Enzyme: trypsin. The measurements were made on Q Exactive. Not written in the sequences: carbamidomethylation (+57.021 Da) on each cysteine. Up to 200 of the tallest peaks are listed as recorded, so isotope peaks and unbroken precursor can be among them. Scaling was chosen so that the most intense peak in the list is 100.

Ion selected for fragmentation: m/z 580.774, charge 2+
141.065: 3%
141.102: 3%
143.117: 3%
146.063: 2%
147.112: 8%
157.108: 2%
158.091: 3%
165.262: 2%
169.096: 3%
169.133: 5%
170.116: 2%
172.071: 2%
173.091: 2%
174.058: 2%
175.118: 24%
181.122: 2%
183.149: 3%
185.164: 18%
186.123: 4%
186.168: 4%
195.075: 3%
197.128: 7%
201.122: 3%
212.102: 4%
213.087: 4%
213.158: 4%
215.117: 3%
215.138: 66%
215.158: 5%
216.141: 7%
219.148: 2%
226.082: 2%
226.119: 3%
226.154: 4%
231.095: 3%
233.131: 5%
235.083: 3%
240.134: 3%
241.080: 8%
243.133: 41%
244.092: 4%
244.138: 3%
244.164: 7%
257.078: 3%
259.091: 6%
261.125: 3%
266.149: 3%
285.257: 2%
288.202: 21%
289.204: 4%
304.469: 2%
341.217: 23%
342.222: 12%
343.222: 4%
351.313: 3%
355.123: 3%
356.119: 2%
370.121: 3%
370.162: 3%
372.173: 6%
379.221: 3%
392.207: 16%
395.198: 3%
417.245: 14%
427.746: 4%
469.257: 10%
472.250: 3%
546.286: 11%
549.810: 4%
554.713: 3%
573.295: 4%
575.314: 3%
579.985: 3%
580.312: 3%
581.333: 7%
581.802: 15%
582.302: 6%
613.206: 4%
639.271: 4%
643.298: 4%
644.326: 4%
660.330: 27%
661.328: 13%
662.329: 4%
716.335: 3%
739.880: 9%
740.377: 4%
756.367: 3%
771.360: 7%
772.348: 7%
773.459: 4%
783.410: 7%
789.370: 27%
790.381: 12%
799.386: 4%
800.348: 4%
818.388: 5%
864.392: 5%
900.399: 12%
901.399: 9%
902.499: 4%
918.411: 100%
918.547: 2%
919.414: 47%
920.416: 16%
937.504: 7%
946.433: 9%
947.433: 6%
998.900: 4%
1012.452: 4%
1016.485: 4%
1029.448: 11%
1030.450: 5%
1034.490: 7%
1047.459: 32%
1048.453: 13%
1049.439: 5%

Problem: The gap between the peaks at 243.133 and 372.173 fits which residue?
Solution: Spacing 129.040 -> glutamate (E), residue mass 129.043.

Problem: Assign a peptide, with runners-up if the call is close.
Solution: LEEENEELR
How sure: almost certain, 99%

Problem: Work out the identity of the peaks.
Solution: 175.118: y1 +R, 288.202: y2 +L, 417.245: y3 +E, 546.286: y4 +E, 660.330: y5 +N, 789.370: y6 +E, 918.411: y7 +E, 1047.459: y8 +E, 243.133: b2 +LE, 372.173: b3 +E, 157.108: y1-18, 158.091: y1-17, 643.298: y5-17, 771.360: y6-18, 772.348: y6-17, 900.399: y7-18, 1029.448: y8-18, 215.138: a2, 226.082: EN-18 internal, 231.095: EE-28 internal, 241.080: EE-18 internal, 244.092: EN internal, 259.091: EE internal, 216.141: a2 M+1, 244.138: b2 M+1, 289.204: y2 M+1, 661.328: y5 M+1, 662.329: y5 M+2, 901.399: y7-18 M+1, 919.414: y7 M+1, 920.416: y7 M+2, 1030.450: y8-18 M+1, 1048.453: y8 M+1

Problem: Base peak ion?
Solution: The ion observed at m/z 918.411 is y7. It represents the last 7 residues (EENEELR), charge 1+.

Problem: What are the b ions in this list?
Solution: b2 and b3.